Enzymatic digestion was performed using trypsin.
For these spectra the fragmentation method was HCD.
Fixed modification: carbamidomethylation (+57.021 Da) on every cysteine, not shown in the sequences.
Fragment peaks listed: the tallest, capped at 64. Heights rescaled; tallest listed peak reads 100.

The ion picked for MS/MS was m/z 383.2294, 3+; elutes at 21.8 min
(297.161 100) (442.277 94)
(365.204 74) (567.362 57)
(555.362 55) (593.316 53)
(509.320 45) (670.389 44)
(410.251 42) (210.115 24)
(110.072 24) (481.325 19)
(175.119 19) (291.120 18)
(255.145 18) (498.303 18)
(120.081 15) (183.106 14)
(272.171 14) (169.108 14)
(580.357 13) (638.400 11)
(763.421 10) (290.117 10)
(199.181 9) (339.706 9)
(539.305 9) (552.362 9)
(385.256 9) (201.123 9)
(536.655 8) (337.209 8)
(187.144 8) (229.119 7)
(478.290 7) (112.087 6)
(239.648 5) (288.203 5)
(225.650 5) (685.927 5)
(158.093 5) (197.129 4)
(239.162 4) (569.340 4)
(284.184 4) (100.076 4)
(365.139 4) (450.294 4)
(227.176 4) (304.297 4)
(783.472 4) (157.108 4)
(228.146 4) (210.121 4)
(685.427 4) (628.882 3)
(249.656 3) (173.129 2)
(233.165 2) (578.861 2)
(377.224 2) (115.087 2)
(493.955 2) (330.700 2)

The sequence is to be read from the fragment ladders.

The precursor's neutral mass is 1146.666 Da, given m/z 383.2294 and charge 3+.

The y ions, taken from the C-terminus, build up from water plus a proton (19.018):
y1 175.119: +156.101 = R
y2 272.171: +97.052 = P
y3 385.256: +113.085 = L/I
y4 442.277: +57.021 = G
y5 555.362: +113.085 = L/I
y6 670.389: +115.027 = D
y7 783.472: +113.083 = L/I
The last y ion falls 364.20 short of MH+, which corresponds to a gap, left open

Beginning at a proton (1.007), read the b ions from the N-terminus:
b2 228.146: +227.139 = a gap (could be A + R, or L/I + N, or Q + V, in either order)
b3 365.204: +137.058 = H
b4 478.290: +113.086 = L/I
b5 593.316: +115.026 = D
b7 763.421: +170.105 = a gap (could be A + V, or G + L/I, in either order)
Mass difference, last b ion to MH+ minus H2O: 366.24 = a gap, left open

What the steps support is [gap 227.139]HLDLGLPR; they leave the rest open. Any L could be I.

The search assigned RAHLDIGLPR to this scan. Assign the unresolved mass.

The gap of 227.139 is RA, calculated 227.138.
The peptide's calculated mass is 1146.662 Da.

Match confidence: confident
Matched peaks: 110.072 imm(H), 112.087 imm(R-NH3), 157.108 y1-H2O, 158.093 y1-NH3, 175.119 y1, 183.106 b3++, 201.123 int. LD-CO, 228.146 b2, 229.119 int. LD, 239.648 b4++, 255.145 y2-NH3, 272.171 y2, 297.161 b5++, 337.209 a3, 365.204 b3, 377.224 p-H2O+++, 385.256 y3, 442.277 y4, 450.294 a4, 478.290 b4, 555.362 y5, 593.316 b5, 670.389 y6, 763.421 b7, 783.472 y7